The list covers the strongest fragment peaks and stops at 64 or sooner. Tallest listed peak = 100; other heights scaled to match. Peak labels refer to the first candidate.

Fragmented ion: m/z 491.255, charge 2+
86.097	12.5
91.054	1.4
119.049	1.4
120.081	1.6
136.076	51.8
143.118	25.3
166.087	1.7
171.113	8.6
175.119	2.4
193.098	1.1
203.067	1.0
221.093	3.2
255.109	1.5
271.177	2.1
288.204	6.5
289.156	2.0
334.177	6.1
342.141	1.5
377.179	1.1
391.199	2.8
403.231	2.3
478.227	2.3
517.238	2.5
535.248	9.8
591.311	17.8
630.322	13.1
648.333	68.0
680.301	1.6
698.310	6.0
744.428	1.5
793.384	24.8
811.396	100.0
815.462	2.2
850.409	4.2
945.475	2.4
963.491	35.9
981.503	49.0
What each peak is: L/I immonium at 86.10 | Y immonium at 136.08 | a2 at 143.12 | b2 at 171.11 | int. YG-CO at 193.10 | int. SD at 203.07 | int. YG at 221.09 | y2-NH3 at 271.18 | y2 at 288.20 | b3 at 334.18 | b4 at 391.20 | y3 at 403.23 | y5 at 591.31 | y6-H2O at 630.32 | y6 at 648.33 | y7-H2O at 793.38 | y7 at 811.40 | b8 at 850.41 | precursor at 981.50
Candidate: GLYGTSDRL, firm
Mods: none
Formula: C42H68N12O15
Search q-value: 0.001
Measured neutral mass: 980.495 Da
Residues the ladder does not order: G1-L2, T5-S6

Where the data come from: Material from Homo sapiens was analysed. The experiment did not involve protease digestion of the sample. Instrument | Orbitrap Fusion.